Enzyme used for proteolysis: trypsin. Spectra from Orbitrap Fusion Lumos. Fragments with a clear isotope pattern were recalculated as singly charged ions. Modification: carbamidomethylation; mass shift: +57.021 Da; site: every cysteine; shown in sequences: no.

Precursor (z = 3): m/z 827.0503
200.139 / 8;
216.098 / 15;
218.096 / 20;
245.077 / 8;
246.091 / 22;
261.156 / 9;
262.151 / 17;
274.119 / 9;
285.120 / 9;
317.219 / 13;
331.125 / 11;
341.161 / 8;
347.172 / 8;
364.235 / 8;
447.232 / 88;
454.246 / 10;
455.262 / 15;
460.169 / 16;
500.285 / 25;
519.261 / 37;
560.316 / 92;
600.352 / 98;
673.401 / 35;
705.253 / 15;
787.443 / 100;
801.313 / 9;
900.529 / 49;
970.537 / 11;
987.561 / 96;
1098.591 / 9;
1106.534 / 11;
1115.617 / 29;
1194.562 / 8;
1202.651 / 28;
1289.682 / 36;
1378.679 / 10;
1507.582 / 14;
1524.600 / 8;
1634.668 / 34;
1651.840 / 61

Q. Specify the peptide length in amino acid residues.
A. 23 residues.

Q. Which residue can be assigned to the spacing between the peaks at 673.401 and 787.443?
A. They sit 114.042 apart, and that matches asparagine (N) (residue mass 114.043).

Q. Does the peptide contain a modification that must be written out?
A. Nope.

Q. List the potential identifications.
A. NMSQDEIEDGASSQSLNILGQSR
Chance of being right: 99%
Lower-ranked matches: nothing close

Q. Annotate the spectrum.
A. 216.098 internal SQ, 218.096 a2+, 245.077 internal DE, 246.091 b2+, 262.151 y2+, 331.125 internal SQD, 447.232 y4+, 460.169 internal SQDE, 560.316 y5+, 673.401 y6+, 705.253 b6+, 787.443 y7+, 801.313 b7-NH3+, 900.529 y8+, 970.537 y9-NH3+, 987.561 y9+, 1098.591 y10-NH3+, 1115.617 y10+, 1202.651 y11+, 1289.682 y12+